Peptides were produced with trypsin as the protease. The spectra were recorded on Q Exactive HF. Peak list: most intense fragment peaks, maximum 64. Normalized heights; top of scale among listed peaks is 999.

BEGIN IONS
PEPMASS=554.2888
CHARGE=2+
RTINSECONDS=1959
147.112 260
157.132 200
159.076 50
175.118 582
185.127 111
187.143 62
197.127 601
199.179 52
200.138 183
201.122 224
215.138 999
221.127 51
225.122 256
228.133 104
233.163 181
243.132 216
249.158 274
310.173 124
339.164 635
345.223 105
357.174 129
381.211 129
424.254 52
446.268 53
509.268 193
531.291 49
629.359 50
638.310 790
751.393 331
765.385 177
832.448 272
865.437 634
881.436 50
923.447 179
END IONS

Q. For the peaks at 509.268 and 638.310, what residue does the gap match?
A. It works out to 129.042, which fits glutamate (E) (residue mass 129.043).

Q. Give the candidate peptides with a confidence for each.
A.
1. ELNIEQAYK, confident, 99%

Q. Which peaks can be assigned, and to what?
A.
147.11: y1
200.14: LN-28 internal
215.14: a2
225.12: b2-18
228.13: LN internal
243.13: b2
310.17: y2
339.16: b3-18
357.17: b3
381.21: y3
509.27: y4
638.31: y5
751.39: y6
865.44: y7